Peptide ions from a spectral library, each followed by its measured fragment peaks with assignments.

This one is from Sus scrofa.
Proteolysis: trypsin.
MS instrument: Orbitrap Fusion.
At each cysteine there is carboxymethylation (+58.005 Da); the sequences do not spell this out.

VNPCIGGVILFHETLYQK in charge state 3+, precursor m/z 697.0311
  169.097:116
  173.498:451
  173.507:421
  180.809:83
  197.092:196 (b2-NH3)
  214.118:270 (b2)
  231.079:221
  258.144:87 (y2-NH3)
  259.075:382
  275.172:87 (y2)
  372.158:168 (int. PCI)
  585.277:142 (b5)
  602.315:165
  625.995:590 (y16+++)
  626.330:999 (y16+++ iso1)
  658.337:97
  664.335:96
  752.911:462 (y13++)
  809.461:252 (y14++)
  809.951:338
  811.440:109
  889.960:160 (y15++)
  918.464:175 (y7)
  938.491:620 (y16++)
  1053.509:217
  1065.538:171 (y8)
  1109.544:141
  1166.586:110
  1178.618:195 (y9)
  1180.644:110
  1291.709:112 (y10)
  1292.713:133 (y10 iso1)
  1505.803:135
Certainty: 0.99

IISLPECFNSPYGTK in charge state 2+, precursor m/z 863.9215
  147.114:12 (y1)
  173.128:42 (int. IS-CO)
  173.459:34
  173.486:999
  175.119:11
  183.149:13
  199.108:21 (int. PE-CO)
  199.180:254 (a2)
  201.123:24 (int. IS)
  227.103:42 (int. PE)
  227.175:169 (b2)
  244.093:17
  296.197:321 (b3-H2O)
  305.183:15 (y3)
  314.207:246 (b3)
  381.287:45
  388.116:14 (int. PEC)
  399.297:41 (a4)
  409.281:78 (b4-H2O)
  427.291:14 (b4)
  480.815:13
  535.186:11 (int. PECF)
  547.291:13 (y5-H2O)
  565.299:106 (y5)
  603.807:14
  641.777:15 (y11-H2O++)
  650.780:291 (y11++)
  652.331:61 (y6)
  655.376:15
  707.325:48 (y12++)
  736.256:17 (int. PECFNS)
  766.370:47 (y7)
  913.441:38 (y8)
  1055.057:19
  1069.589:10
  1074.454:105 (y9)
  1110.553:14
  1137.444:13
  1154.449:11
  1155.447:11
  1175.602:18
  1185.489:15 (y10-H2O)
  1203.496:55 (y10)
  1264.508:11
  1282.536:40 (y11-H2O)
  1300.548:802 (y11)
  1413.626:31 (y12)
  1500.661:144 (y13)
  1501.666:168 (y13 iso1)
Certainty: 0.99

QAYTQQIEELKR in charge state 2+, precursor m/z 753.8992
  129.102:30
  136.075:102 (immonium Y)
  155.081:31
  171.076:22
  172.107:44 (a2)
  173.439:28
  173.452:44
  173.460:50
  173.470:70
  173.504:48
  175.071:24
  175.118:103 (y1)
  182.092:40 (b2-H2O)
  200.103:87 (b2)
  249.160:48
  303.213:47 (y2)
  346.142:23 (b3-NH3)
  363.166:92 (b3)
  416.298:44 (y3)
  428.203:24
  429.177:47
  447.188:55 (b4-NH3)
  464.213:35 (b4)
  506.226:21
  513.295:34 (y8-H2O++)
  513.785:39 (y8-NH3++)
  522.298:22 (y8++)
  536.928:33
  545.338:64 (y4)
  548.774:21
  562.773:24
  572.821:64 (y9++)
  574.267:21 (b5-H2O)
  575.246:33 (b5-NH3)
  586.281:47
  654.352:111 (y10++)
  674.384:153 (y5)
  683.332:21
  689.868:42 (y11++)
  703.315:78
  703.590:38
  727.365:38
  731.333:31
  735.884:59
  736.380:142
  744.893:719 (parent-H2O++)
  745.391:999 (parent-NH3++)
  787.469:162 (y6)
  816.394:27 (b7-NH3)
  843.393:74
  843.905:27
  897.515:38 (y7-H2O)
  898.500:44 (y7-NH3)
  915.527:212 (y7)
  987.444:25
  1026.559:43 (y8-NH3)
  1043.584:149 (y8)
  1088.502:21
  1124.540:25
  1127.597:26 (y9-NH3)
  1144.633:218 (y9)
  1258.581:21
  1307.693:166 (y10)
  1378.741:23 (y11)
Certainty: 0.99